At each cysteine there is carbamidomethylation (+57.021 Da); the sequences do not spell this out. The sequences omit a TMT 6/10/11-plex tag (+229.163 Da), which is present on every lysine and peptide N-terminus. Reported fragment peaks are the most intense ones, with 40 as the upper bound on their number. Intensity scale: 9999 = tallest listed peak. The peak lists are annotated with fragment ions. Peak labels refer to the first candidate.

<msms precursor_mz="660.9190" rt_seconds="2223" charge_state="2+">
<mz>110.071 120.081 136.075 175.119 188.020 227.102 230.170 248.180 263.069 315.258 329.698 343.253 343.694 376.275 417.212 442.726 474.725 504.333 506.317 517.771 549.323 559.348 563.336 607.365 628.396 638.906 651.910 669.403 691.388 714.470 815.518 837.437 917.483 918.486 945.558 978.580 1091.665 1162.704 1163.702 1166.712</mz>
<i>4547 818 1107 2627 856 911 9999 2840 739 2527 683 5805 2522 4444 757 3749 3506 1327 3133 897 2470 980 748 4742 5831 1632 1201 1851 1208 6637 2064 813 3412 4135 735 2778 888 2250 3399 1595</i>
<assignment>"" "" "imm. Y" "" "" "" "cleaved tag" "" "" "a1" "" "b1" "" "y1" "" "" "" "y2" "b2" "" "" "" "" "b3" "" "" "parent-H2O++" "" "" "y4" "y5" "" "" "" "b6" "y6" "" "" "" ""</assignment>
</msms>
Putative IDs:
#1 LYTPLQK | 99%
Elemental formula: C57[13C]8H107N11[15N]2O15
Explained intensity: 45%
Backbone bonds with an ion: 5 of 6
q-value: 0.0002
Neutral mass: 1319.823 Da
Residues the ladder does not order: P4-L5

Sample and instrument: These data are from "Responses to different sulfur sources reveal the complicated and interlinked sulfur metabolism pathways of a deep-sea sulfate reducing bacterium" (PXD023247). The biological source of the sample is Oceanidesulfovibrio marinus. Sample details: run type: fraction series; strain: CS1; material: cells. Digestion: trypsin. Instrument = Q Exactive Plus; fragmentation = HCD.